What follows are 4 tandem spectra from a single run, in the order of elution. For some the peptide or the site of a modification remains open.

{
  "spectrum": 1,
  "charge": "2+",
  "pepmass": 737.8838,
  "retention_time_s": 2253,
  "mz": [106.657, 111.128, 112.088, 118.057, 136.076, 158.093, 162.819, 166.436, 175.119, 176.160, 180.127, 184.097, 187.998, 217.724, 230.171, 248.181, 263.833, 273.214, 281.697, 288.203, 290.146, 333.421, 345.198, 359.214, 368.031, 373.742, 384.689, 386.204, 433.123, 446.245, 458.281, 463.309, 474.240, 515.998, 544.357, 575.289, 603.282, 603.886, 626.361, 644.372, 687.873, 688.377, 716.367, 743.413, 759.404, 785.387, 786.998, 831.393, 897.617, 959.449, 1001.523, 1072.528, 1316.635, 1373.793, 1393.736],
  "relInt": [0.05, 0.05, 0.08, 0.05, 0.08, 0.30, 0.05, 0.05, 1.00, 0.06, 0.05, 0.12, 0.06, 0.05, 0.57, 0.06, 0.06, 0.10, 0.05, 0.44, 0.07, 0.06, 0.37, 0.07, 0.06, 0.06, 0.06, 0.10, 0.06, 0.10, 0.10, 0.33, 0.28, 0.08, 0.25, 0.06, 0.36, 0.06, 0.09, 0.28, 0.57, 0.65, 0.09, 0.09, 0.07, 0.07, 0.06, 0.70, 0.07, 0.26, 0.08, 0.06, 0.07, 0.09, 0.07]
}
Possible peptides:
#1 (tmt)-DEEIDQLK(succ)R, 90%
Chemical formula: C59[13C]4H104N15[15N]O24
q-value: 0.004
Measured neutral mass: 1473.753 Da
What each peak is: 175.119: y1; 644.372: y4; 759.404: y5; 1001.523: y7; 345.198: b1; 474.240: b2; 603.282: b3; 716.367: b4; 831.393: b5; 959.449: b6; 1072.528: b7; 158.093: y1-NH3; 386.204: y2-NH3; 626.361: y4-H2O; 446.245: a2; 575.289: a3; 688.377: a4; 112.088: immonium R-NH3; 230.171: intact tag

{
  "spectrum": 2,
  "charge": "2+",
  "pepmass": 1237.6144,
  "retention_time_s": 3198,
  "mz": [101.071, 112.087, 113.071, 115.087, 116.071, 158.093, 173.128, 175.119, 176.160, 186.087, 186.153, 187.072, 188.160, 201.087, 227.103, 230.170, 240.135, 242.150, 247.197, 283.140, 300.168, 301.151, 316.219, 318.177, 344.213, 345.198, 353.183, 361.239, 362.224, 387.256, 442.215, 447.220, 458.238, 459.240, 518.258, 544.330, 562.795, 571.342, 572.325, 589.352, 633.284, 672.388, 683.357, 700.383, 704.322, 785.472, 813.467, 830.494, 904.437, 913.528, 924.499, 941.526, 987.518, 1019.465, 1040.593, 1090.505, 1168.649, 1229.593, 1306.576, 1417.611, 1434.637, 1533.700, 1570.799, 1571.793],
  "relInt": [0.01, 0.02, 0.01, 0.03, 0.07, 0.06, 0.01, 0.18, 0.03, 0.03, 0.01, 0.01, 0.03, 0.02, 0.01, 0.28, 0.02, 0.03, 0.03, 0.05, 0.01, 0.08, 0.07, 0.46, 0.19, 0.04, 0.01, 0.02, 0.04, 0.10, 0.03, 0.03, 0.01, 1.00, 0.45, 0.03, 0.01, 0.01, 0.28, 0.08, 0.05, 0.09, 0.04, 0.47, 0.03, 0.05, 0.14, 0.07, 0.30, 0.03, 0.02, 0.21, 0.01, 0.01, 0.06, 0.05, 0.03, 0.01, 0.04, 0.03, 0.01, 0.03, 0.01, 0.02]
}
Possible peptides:
#1 (tmt)-NDLQLQVQSEADSLADAEE(me)R, 90%
Chemical formula: C99[13C]4H169N28[15N]O41
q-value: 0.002
Measured neutral mass: 2473.214 Da
What each peak is: 175.119: y1; 318.177: y2; 447.220: y3; 518.258: y4; 633.284: y5; 704.322: y6; 904.437: y8; 1019.465: y9; 1090.505: y10; 1306.576: y12; 1434.637: y13; 1533.700: y14; 344.213: b1; 459.240: b2; 572.325: b3; 700.383: b4; 813.467: b5; 941.526: b6; 1040.593: b7; 1168.649: b8; 1570.799: b12; 158.093: y1-NH3; 300.168: y2-H2O; 301.151: y2-NH3; 1417.611: y13-NH3; 442.215: b2-NH3; 683.357: b4-NH3; 924.499: b6-NH3; 316.219: a1; 544.330: a3; 672.388: a4; 785.472: a5; 913.528: a6; 187.072: internal AD; 201.087: internal EA; 242.150: internal LQ; 101.071: immonium Q; 112.087: immonium R-NH3; 230.170: intact tag

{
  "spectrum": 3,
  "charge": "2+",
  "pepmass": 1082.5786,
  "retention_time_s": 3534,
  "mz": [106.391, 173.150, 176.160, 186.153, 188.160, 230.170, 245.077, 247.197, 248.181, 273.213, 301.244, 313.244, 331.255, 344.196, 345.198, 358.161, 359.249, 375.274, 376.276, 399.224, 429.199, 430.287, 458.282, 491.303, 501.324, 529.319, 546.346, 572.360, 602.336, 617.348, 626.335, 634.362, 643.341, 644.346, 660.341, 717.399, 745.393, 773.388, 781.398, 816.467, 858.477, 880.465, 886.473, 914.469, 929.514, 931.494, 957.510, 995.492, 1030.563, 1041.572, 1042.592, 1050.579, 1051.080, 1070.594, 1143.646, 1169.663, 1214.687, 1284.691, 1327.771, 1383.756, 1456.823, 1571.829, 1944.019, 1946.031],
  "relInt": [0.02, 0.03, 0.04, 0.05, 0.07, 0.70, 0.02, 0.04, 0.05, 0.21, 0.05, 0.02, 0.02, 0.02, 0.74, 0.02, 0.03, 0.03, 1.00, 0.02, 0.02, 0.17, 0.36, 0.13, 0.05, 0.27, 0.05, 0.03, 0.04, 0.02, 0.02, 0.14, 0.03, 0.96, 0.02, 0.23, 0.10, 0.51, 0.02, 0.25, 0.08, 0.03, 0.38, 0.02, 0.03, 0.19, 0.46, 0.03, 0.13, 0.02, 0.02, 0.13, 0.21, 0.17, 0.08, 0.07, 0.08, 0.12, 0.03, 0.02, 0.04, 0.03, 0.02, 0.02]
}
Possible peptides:
#1 (tmt)-DLADELALVDVM(ox)E(me)DK(tmt), 90%
Chemical formula: C88[13C]8H160N18[15N]2O33S
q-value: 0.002
Taxon: Mus musculus
Measured neutral mass: 2163.143 Da
What each peak is: 376.276: y1; 491.303: y2; 634.362: y3; 781.398: y4; 880.465: y5; 995.492: y6; 345.198: b1; 458.282: b2; 529.319: b3; 644.346: b4; 773.388: b5; 886.473: b6; 957.510: b7; 1070.594: b8; 1169.663: b9; 1284.691: b10; 1383.756: b11; 359.249: y1-NH3; 717.399: y4-CH4SO; 816.467: y5-CH4SO; 931.494: y6-CH4SO; 1030.563: y7-CH4SO; 1143.646: y8-CH4SO; 1214.687: y9-CH4SO; 1327.771: y10-CH4SO; 1571.829: y12-CH4SO; 626.335: b4-H2O; 430.287: a2; 501.324: a3; 745.393: a5; 858.477: a6; 929.514: a7; 1042.592: a8; 1050.579: precursor-CH4SO++; 245.077: internal DE; 358.161: internal DEL; 399.224: internal ALVD; 429.199: internal LADE; 230.170: intact tag; 1051.080: precursor-CH4SO++ M+1

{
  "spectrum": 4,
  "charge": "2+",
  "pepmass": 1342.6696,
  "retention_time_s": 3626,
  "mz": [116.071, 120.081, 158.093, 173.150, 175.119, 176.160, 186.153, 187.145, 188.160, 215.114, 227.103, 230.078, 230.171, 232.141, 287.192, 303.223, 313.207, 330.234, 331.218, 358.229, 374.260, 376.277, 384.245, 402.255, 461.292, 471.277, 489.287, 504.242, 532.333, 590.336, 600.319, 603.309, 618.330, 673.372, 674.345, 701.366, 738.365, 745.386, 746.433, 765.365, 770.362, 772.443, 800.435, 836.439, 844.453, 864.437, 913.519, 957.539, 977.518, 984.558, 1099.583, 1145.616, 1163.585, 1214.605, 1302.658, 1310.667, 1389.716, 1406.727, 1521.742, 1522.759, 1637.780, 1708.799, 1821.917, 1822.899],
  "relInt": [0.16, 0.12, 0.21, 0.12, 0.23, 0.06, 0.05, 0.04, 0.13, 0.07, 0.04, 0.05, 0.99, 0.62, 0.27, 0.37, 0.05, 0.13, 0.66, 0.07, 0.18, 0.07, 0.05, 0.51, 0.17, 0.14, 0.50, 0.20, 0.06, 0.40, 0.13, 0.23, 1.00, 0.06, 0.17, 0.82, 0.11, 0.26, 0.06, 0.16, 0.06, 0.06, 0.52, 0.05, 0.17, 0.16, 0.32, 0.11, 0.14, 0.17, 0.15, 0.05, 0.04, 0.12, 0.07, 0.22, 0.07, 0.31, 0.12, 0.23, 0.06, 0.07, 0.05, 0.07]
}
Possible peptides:
#1 (tmt)-TASEM(ox)VLADDNFSTIVAAVE(me)EGR, 45%
#2 (tmt)-TASEM(ox)VLADDNFSTIVAAVEE(me)GR, 45%
The fragments leave the site open.
Measured neutral mass: 2683.325 Da
What each peak is (first sequence): 175.119: y1; 232.141: y2; 504.242: y4; 603.309: y5; 674.345: y6; 745.386: y7; 844.453: y8; 957.539: y9; 1145.616: y11; 1406.727: y13; 1521.742: y14; 331.218: b1; 402.255: b2; 489.287: b3; 618.330: b4; 765.365: b5; 864.437: b6; 977.518: b7; 1163.585: b9; 158.093: y1-NH3; 215.114: y2-NH3; 384.245: b2-H2O; 471.277: b3-H2O; 600.319: b4-H2O; 701.366: b5-CH4SO; 800.435: b6-CH4SO; 913.519: b7-CH4SO; 984.558: b8-CH4SO; 1099.583: b9-CH4SO; 1214.605: b10-CH4SO; 303.223: a1; 374.260: a2; 461.292: a3; 590.336: a4; 836.439: a6; 1310.667: precursor-CH4SO++; 230.078: internal DN; 120.081: immonium F; 230.171: intact tag

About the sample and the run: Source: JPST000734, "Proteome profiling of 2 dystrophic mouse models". Derived from Mus musculus. Recorded for this sample: strain: C57BL/6 background; material: tibialis anterior muscle; health: mixed: healthy and Duchenne muscular dystrophy models; time: 80 weeks of age; multiplexed genotypes: wild type, mdx, mdx52 (3 mice each); fraction: IEF fraction 03. Digestion: trypsin. MS/MS on Q Exactive, fragmentation by HCD.